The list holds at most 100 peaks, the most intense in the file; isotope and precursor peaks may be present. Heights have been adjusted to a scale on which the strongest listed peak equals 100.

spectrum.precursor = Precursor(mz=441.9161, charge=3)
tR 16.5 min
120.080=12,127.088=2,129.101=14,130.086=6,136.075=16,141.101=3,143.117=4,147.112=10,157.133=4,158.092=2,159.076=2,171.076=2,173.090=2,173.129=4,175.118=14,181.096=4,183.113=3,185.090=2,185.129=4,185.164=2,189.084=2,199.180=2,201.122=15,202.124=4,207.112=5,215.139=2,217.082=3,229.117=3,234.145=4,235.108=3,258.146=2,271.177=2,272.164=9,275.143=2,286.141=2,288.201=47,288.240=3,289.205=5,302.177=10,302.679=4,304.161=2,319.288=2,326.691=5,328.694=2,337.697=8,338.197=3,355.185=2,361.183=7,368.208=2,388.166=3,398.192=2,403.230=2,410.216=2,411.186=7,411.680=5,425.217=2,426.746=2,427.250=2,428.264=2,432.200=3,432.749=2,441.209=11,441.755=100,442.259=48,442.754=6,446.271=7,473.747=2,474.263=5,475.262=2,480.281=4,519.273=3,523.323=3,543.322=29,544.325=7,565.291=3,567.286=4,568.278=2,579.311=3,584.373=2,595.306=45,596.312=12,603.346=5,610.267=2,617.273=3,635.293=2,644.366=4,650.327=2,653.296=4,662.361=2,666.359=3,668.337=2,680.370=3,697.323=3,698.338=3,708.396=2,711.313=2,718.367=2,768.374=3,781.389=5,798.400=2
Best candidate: KHEATITPSAIR, 99%
Mods: none; Precursor error: -3.2 ppm; Share of listed intensity explained: 21%; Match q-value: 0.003; Source protein: Large ribosomal subunit protein mL38 (mrpl-38, Q9BL86); Taxon: Caenorhabditis elegans; Precursor neutral mass: 1322.726 Da; Order not fixed by the main ion series: K1-T5, S9-A10
Matched peaks:
* 158.092 = y1-NH3
* 175.118 = y1
* 271.177 = y2-NH3
* 272.164 = y5++
* 275.143 = b5-H2O++
* 288.201 = y2
* 289.205 = y2 13C
* 428.264 = y4-H2O
* 446.271 = y4
* 543.322 = y5
* 544.325 = y5 13C
* 567.286 = b5
* 644.366 = y6
* 662.361 = b6-H2O
* 680.370 = b6

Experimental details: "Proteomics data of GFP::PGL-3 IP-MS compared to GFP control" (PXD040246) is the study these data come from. Sample organism: Caenorhabditis elegans. Sample conditions: material: embryos; treatment: heat stress (26 °C); extract: GFP-Trap immunoprecipitation. Protease: trypsin. Instrument: Orbitrap Exploris 480 (fragmentation by HCD).